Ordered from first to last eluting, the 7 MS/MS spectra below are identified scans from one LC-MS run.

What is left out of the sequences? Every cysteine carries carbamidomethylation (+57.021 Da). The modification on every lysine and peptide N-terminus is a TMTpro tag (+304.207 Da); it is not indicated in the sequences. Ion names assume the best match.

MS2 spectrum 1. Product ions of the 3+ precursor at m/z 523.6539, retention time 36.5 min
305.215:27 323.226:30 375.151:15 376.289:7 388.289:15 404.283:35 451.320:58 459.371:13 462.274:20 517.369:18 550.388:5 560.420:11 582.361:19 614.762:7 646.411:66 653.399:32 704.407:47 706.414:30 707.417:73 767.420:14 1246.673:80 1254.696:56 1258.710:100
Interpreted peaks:
b3+	646.411
y1+	451.320
b1+	404.283
y3+	653.399
intact tag	305.215
y5++	462.274
y2+	582.361
b2+	517.369
a1+	376.289
Proposed peptides:
1) VIENRAMK (99%)
Chemical formula: C56[13C]14H123N15[15N]4O18S | Calculated mass: 1567.9365 Da | Precursor mass error: +2.1 ppm

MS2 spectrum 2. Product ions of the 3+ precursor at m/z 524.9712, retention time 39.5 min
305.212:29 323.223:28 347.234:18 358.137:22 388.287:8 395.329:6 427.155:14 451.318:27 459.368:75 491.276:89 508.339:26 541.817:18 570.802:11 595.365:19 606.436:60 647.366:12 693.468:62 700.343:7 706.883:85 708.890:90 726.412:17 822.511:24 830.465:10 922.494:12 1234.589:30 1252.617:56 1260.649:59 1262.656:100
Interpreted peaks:
b2+	491.276
intact tag	305.212
y1+	451.318
y2+	508.339
y3+	595.365
y7++	541.817
y4+	726.412
b5-NH3+	830.465
Proposed peptides:
1) ADLSRMSGK (99%)
Chemical formula: C54[13C]14H119N15[15N]4O20S | Calculated mass: 1571.8951 Da | Precursor mass error: -2.1 ppm

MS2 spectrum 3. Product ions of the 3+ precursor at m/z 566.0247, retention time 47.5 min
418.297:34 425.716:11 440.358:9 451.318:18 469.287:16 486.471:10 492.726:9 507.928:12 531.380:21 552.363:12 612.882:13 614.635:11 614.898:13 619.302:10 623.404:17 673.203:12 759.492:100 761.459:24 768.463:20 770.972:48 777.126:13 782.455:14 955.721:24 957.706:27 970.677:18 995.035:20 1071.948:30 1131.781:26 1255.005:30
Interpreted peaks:
b4+	759.492
b1+	418.297
b2+	531.380
y1+	451.318
y3+	623.404
y6++	469.287
y2+	552.363
Proposed peptides:
1) LILDSARATK (99%)
Chemical formula: C63[13C]14H136N16[15N]4O21 | Calculated mass: 1695.0540 Da | Precursor mass error: -1.0 ppm

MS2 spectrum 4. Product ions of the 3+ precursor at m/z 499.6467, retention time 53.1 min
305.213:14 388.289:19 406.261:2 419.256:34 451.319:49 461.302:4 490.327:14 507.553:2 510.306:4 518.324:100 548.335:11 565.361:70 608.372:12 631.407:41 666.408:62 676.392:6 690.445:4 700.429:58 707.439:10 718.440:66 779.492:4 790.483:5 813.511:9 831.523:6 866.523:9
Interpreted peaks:
b2+	518.324
y2+	565.361
b4+	718.440
y3+	666.408
b4-H2O+	700.429
y1+	451.319
b3+	631.407
b1+	419.256
intact tag	305.213
a2+	490.327
y2-NH3+	548.335
b5-H2O+	813.511
y5+	866.523
b5+	831.523
y4+	779.492
a4+	690.445
Proposed peptides:
1) NVLSLTNK (99%)
Chemical formula: C54[13C]14H119N13[15N]4O19 | Calculated mass: 1495.9219 Da | Precursor mass error: -2.4 ppm

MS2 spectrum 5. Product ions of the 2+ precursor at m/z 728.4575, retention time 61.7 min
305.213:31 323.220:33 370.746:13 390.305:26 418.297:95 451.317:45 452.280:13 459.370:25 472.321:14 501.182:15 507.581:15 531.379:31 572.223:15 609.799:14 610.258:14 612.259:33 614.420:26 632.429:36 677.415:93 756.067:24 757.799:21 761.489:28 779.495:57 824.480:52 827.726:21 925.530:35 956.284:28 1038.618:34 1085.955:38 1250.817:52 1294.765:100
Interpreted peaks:
b1+	418.297
y3+	677.415
b4+	779.495
y4+	824.480
y1+	451.317
b3+	632.429
y5+	925.530
y6+	1038.618
intact tag	305.213
b2+	531.379
b4-H2O+	761.489
a1+	390.305
b3-H2O+	614.420
Proposed peptides:
1) ILTFPEK (98%)
Chemical formula: C57[13C]14H116N10[15N]4O17 | Calculated mass: 1454.8994 Da | Precursor mass error: +0.7 ppm

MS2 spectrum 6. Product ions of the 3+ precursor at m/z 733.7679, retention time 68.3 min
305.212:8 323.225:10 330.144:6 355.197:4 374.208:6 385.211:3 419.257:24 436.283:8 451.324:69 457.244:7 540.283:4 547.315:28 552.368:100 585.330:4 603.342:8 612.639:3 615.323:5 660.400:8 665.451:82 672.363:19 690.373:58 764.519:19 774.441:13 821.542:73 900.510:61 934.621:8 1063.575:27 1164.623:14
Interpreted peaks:
y2+	552.368
y3+	665.451
y5+	821.542
y1+	451.324
b6+	900.510
b4+	690.373
b7+	1063.575
b1+	419.257
y4+	764.519
b4-H2O+	672.363
b8+	1164.623
intact tag	305.212
b3+	603.342
y6+	934.621
internal PLY	374.208
b3-H2O+	585.330
Proposed peptides:
1) NPSSPLYTTLGVITK (99%)
Chemical formula: C88[13C]14H169N19[15N]4O29 | Calculated mass: 2198.2808 Da | Precursor mass error: +0.5 ppm

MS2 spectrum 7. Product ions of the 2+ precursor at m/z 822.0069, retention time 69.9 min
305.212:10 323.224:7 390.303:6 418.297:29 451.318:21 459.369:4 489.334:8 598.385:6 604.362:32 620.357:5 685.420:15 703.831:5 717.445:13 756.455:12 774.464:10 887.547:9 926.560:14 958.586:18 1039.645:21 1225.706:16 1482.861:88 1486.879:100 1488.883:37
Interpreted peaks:
b3+	604.362
b1+	418.297
y7+	1039.645
y1+	451.318
b7+	958.586
y9+	1225.706
y3+	685.420
y6+	926.560
b4+	717.445
y4+	756.455
intact tag	305.212
b5+	774.464
b6+	887.547
b2+	489.334
y2+	598.385
a1+	390.303
Proposed peptides:
1) IADLGLASFK (99%)
Chemical formula: C64[13C]14H129N13[15N]4O20 | Calculated mass: 1641.9951 Da | Precursor mass error: +2.5 ppm

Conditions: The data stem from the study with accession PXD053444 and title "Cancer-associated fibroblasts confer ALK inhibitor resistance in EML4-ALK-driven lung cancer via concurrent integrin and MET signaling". Origin (species): Homo sapiens. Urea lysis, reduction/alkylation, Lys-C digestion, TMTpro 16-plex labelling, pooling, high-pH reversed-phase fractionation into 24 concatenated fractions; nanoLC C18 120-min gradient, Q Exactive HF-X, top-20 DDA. The sample: run type: fraction series; extract: whole proteome (no phospho-enrichment); tmt channels: vehicle (DMSO) or ALK inhibitor (AL1), monoculture or coculture with fibroblasts, 4 replicates each; fraction: 01.